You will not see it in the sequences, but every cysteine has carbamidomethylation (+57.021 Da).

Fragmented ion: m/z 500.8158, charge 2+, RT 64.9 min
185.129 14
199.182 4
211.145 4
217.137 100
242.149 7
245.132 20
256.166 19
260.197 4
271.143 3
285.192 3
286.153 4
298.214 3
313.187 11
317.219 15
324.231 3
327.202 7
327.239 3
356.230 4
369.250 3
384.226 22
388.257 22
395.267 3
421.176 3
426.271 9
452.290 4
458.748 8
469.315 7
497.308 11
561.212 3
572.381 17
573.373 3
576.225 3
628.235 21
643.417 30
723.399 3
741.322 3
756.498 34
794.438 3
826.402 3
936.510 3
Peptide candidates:
  MIIAALAGIK 99%
Modified residues: none
Monoisotopic mass: 999.6151 Da
Error: +2.0 ppm
Intensity explained: 69%
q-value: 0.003
Observed mass: 999.617 Da
Ions assigned: 185.129 -> int IA, 217.137 -> a2, 242.149 -> int LAG, 245.132 -> b2, 256.166 -> int IAA, 260.197 -> y2, 298.214 -> int IIA, 313.187 -> int ALAG, 317.219 -> y3, 327.202 -> int AALA, 369.250 -> int IIAA, 388.257 -> y4, 572.381 -> y6, 643.417 -> y7, 756.498 -> y8

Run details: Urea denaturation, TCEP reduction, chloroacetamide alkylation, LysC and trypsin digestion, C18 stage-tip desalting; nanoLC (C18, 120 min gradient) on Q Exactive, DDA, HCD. Recorded for this sample: organism: Escherichia coli prey with Bdellovibrio bacteriovorus predator; strain: B. bacteriovorus HD100 Δbd0875 on E. coli S17-1; material: empty bdelloplasts enriched by Percoll gradient; genotype: predator deletion of bd0875 (MIDAS adhesin). Peptides were produced with trypsin as the protease. Measured on Q Exactive (HCD).